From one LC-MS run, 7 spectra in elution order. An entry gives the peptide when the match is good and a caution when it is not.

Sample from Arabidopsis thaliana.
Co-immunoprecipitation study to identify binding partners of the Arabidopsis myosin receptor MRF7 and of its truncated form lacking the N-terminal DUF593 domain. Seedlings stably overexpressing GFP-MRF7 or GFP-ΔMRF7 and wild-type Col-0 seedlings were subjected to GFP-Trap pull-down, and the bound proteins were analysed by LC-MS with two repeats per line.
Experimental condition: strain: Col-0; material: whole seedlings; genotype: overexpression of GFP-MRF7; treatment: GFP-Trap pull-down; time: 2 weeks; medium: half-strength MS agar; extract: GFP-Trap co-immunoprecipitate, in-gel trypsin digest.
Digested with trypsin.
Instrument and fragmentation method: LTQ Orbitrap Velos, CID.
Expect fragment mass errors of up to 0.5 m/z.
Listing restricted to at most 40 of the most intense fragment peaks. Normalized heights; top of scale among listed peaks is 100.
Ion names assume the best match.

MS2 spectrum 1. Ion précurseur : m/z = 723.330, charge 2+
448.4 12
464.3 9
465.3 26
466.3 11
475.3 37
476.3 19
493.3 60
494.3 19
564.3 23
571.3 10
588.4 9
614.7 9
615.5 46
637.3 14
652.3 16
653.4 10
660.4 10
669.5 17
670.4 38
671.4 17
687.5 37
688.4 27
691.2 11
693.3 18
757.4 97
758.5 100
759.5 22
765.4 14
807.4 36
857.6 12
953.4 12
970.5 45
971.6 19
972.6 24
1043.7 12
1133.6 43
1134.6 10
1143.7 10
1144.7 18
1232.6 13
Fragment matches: a4 = 448.4, y4-H2O = 475.3, y4 = 493.3, y4 iso1 = 494.3, y5 = 564.3, y6 = 693.3, y7 = 807.4, b8 or y8-NH3 = 953.4, y8 = 970.5, y8 iso1 = 971.6, y9 = 1133.6, y9 iso1 = 1134.6, y10 = 1232.6
Sequence: VNVYYNEASC(+57.02)GR(+14.02)
Confidence: 0.85
Calculated mass: 1444.6405 Da
Cleavages seen: 7 of 11

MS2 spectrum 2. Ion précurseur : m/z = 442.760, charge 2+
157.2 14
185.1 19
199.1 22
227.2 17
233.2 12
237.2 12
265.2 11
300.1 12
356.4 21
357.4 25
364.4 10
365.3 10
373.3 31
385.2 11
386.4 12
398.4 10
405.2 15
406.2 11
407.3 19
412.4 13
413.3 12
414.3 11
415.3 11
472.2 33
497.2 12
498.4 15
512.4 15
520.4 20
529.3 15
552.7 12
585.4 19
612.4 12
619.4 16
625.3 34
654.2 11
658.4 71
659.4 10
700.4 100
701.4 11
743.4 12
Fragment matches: none made
Sequence: no reliable match

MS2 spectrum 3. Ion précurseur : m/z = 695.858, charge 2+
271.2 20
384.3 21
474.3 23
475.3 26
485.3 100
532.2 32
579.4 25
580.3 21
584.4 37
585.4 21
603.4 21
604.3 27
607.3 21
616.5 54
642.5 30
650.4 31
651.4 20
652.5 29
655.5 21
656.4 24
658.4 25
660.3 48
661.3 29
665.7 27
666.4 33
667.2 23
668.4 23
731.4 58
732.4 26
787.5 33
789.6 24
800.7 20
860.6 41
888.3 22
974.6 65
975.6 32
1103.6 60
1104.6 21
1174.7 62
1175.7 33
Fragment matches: y2-NH3 = 271.2, a5 = 475.3, b5-H2O = 485.3, y10-H2O^2 = 579.4, y4 = 603.4, b6 = 616.5, y5 = 660.3, b7 = 731.4, b7 iso1 = 732.4, y7 = 888.3, b9 = 974.6, y8 = 975.6, b10 = 1103.6
Sequence: KSAESLDGWEIR
Confidence: 0.90
Calculated mass: 1389.6888 Da
Cleavages seen: 7 of 11

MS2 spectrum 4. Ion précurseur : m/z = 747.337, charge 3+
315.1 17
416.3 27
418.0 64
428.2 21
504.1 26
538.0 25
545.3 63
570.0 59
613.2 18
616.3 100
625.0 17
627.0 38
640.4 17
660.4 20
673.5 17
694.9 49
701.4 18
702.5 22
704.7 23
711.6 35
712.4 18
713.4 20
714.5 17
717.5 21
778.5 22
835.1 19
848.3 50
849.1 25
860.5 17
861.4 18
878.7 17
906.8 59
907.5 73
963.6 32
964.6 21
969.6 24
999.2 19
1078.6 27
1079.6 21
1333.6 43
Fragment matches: b3 = 315.1, y3 = 416.3, b4 = 428.2, y4 = 545.3, y5 = 616.3, y12^2 = 704.7, y14^2 = 835.1, b16^2 = 848.3, y15^2 = 878.7, y16^2 = 906.8, y7 = 907.5, y17^2 = 963.6, b18^2 = 969.6, y18^2 = 999.2, b13 = 1333.6
Sequence: DQALGSC(+71.04)SANDAEYQAELQR
Confidence: 0.65

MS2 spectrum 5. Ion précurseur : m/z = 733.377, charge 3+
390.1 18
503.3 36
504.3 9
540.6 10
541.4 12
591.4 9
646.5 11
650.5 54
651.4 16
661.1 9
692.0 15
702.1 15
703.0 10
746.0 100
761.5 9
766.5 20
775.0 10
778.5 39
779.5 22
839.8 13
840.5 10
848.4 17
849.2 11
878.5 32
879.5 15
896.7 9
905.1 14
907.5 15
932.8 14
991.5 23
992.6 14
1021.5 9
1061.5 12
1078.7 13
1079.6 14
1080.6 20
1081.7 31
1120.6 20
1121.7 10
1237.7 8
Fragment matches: none made
Sequence: not identified

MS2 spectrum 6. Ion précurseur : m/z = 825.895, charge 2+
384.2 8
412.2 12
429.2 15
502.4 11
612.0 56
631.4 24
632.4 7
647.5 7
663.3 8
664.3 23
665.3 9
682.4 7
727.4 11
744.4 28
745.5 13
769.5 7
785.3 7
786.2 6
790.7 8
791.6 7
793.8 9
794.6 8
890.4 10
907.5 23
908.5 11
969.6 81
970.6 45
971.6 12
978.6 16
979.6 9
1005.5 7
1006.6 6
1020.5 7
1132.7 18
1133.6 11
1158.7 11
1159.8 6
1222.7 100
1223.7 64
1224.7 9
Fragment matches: y5 = 631.4, b9 = 1020.5
Sequence: EAGMQDM(+15.99)LKIVEDR
Confidence: 0.30
Close rivals: EAGM(+15.99)QDMLKIVEDR (confidence 0.05)
The site of the modification is ambiguous.

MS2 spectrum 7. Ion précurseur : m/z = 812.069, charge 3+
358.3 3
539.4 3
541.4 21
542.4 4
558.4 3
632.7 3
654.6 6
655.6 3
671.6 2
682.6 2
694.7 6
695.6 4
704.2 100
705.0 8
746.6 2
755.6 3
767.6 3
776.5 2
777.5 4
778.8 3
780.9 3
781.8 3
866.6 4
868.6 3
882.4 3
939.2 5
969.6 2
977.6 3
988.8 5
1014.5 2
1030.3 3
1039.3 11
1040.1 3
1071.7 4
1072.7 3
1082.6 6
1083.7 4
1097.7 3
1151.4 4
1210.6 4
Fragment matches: y3 = 358.3, y5-NH3 = 541.4, y5-NH3 iso1 = 542.4, y5 = 558.4, y6-NH3 = 654.6, y6-NH3 iso1 = 655.6, y6 = 671.6, b12^2 = 682.6, b17^2 = 939.2, y9 = 1014.5, b19^2 = 1039.3, y10 = 1071.7, y10 iso1 = 1072.7
Sequence: MTTEC(+71.04)GTEVQIVGDDLLVTNPK
Confidence: 0.35